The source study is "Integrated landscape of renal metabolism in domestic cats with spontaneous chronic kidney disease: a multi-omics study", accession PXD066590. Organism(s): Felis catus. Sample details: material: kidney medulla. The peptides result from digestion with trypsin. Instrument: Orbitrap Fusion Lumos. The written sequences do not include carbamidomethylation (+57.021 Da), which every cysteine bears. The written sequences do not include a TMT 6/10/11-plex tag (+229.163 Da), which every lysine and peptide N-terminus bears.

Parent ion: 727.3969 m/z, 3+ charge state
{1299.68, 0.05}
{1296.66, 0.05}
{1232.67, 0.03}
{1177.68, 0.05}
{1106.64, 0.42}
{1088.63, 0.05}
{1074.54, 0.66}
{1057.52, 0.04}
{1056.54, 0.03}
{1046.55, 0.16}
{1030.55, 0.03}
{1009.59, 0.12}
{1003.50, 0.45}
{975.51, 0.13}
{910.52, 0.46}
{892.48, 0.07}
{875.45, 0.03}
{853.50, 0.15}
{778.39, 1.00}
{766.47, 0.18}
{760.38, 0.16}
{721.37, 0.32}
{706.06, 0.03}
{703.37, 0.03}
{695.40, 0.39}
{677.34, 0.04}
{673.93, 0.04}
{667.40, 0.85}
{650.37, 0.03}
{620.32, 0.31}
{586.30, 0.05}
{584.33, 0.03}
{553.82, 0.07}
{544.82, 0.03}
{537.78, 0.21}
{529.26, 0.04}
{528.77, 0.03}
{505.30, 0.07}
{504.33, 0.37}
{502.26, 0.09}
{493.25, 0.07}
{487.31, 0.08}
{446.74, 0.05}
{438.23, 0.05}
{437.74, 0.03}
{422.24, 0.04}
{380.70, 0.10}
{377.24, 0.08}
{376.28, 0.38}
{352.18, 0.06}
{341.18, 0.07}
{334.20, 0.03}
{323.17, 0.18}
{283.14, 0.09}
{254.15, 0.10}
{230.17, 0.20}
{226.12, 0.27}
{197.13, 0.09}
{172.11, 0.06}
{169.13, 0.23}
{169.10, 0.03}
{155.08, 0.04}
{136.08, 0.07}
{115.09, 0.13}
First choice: FQDTGPQAPVGSVYQK - confident, 99%
Modifications: only the fixed ones
Theoretical neutral mass: 2179.1679 Da
Bonds covered: 15 of 15
Order not shown by the fragments: none
Peak identities: 136.08 imm Y, 155.08 internal GP, 169.10 internal AP, 169.13 internal PV-CO, 197.13 internal PV, 226.12 internal PQ, 230.17 cleaved tag, 254.15 internal PVG, 283.14 internal GPQ, 334.20 y_3^2, 341.18 internal PVGS, 376.28 y_1, 377.24 b_1, 487.31 y_2-NH3, 504.33 y_2, 505.30 b_2, 544.82 y_8-H2O^2, 553.82 y_8^2, 620.32 b_3, 650.37 y_3-NH3, 667.40 y_3, 721.37 b_4, 760.38 b_5-H2O, 766.47 y_4, 778.39 b_5, 853.50 y_5, 875.45 b_6, 910.52 y_6, 975.51 a_7, 1003.50 b_7, 1009.59 y_7, 1046.55 a_8, 1056.54 b_8-H2O, 1057.52 b_8-NH3, 1074.54 b_8, 1088.63 y_8-H2O, 1106.64 y_8, 1177.68 y_9